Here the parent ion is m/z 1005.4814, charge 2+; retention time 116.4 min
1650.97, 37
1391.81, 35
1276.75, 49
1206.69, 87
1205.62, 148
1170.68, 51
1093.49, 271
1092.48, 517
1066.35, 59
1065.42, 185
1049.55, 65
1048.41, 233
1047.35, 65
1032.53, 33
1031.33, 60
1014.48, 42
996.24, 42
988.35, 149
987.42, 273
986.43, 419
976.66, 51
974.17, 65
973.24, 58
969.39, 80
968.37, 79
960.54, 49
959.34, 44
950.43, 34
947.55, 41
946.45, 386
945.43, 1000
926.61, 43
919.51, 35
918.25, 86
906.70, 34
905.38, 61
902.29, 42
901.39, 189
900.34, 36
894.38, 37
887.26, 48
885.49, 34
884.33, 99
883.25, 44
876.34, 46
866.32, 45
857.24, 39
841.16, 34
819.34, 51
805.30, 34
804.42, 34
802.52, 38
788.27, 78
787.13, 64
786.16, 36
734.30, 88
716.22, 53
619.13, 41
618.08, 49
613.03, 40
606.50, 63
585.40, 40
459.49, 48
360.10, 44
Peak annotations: y(8) (945.43) | y(9) (1092.48) | y(8) 13C (946.45) | y(9) 13C (1093.49) | b(9)-NH3 (1048.41) | b(8)-NH3 (901.39) | b(9) (1065.42) | y(10) (1205.62) | y(6) or b(6) (734.30) | y(10) 13C (1206.69) | b(8) (918.25) | b(7)-NH3 (788.27) | b(9)-NH3 13C (1049.55) | b(9)-H2O (1047.35) | b(9) 13C (1066.35) | b(6)-H2O (716.22) | y(3) (360.10) | b(8)-NH3 13C (902.29) | b(8)-H2O (900.34) | b(7) (805.30)
Sequence: FNNQDDALFPNQFVNAR
Estimated confidence: very high, 99%
Mods: none | Elemental formula: C89H128N26O28 | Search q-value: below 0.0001 | Source protein: Multidrug resistance protein MdtA (mdtA, Q8X7J5) | Residues: 296-312 | Organism: Escherichia coli | Measured neutral mass: 2008.948 Da | Order taken from the database: F1-A7, P10-V14, N15-R17

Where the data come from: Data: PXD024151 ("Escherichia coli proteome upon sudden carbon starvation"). The sample derives from Escherichia coli. Digest: trypsin. Recorded with CID fragmentation (instrument: LTQ Orbitrap Elite). Fragment masses are of low resolution, good to about 0.5 m/z.